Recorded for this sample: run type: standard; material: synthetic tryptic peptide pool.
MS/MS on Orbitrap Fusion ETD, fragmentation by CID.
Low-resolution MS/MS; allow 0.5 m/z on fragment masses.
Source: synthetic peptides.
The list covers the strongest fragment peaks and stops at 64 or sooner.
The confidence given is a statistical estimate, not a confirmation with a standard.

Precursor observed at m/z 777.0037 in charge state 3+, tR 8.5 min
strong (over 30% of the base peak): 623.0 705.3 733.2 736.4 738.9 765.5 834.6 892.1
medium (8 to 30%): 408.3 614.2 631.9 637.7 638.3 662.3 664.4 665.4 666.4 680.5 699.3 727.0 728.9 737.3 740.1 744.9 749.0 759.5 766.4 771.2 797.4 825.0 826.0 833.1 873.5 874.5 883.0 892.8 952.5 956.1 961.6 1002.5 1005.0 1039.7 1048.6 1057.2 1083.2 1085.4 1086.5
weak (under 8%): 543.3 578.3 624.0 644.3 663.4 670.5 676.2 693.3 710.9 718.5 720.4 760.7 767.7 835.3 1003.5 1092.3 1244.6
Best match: DTSDKDGNHDNQEHASGISSSK - very high, 99%
Elemental formula: C90H141N31O42
Monoisotopic mass: 2327.9850 Da
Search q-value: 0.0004
Observed mass: 2327.989 Da
Residues whose order the peaks leave open: G7-N8, N11-Q12, G17-I18, S21-K22
Annotated peaks:
  408.3 y4
  543.3 b10 2+
  578.3 y6
  623.0 y12 2+
  644.3 b6-H2O
  662.3 b6
  663.4 b6 iso1
  664.4 b12 2+
  665.4 y7
  666.4 y7 iso1
  676.2 y19 3+
  680.5 y13 2+
  705.3 y20 3+
  718.5 y8-H2O
  728.9 b13 2+
  736.4 y8
  737.3 y8 iso1
  738.9 y21 3+
  749.0 y14 2+
  771.2 precursor-H2O 3+
  833.1 b15 2+
  834.6 y16 2+
  873.5 y9
  874.5 y9 iso1
  883.0 y17-H2O 2+
  892.1 y17 2+
  952.5 b18-H2O 2+ or b9-H2O
  956.1 y18 2+
  961.6 b18 2+
  1002.5 y10
  1003.5 y10 iso1
  1048.6 b20 2+
  1057.2 y20 2+
  1085.4 b10
  1086.5 b10 iso1
  1244.6 y12